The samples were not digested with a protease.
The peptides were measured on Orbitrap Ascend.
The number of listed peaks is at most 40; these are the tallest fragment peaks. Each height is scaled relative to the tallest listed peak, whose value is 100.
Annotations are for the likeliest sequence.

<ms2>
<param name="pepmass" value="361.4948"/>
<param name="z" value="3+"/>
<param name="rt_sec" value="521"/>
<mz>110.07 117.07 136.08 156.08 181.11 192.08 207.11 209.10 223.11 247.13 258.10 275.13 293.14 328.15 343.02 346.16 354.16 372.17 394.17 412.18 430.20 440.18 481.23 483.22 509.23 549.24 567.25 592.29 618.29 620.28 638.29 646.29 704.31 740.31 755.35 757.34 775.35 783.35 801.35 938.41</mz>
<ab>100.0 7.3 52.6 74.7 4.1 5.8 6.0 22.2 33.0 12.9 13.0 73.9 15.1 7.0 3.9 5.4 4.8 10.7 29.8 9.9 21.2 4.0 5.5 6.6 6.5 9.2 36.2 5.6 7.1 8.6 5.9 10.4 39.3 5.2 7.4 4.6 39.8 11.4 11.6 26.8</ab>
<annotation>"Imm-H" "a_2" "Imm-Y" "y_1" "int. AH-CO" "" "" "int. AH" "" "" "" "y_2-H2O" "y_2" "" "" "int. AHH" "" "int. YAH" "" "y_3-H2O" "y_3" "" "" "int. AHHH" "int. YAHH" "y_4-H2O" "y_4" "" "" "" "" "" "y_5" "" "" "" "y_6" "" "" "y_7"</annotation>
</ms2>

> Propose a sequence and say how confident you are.
* GSYAHHHHH [0.99]

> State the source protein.
Heart- and neural crest derivatives-expressed protein 1 (HAND1, O96004), residues 5 to 13.

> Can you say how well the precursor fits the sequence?
Calc. m/z 361.4936, error +3.2 ppm.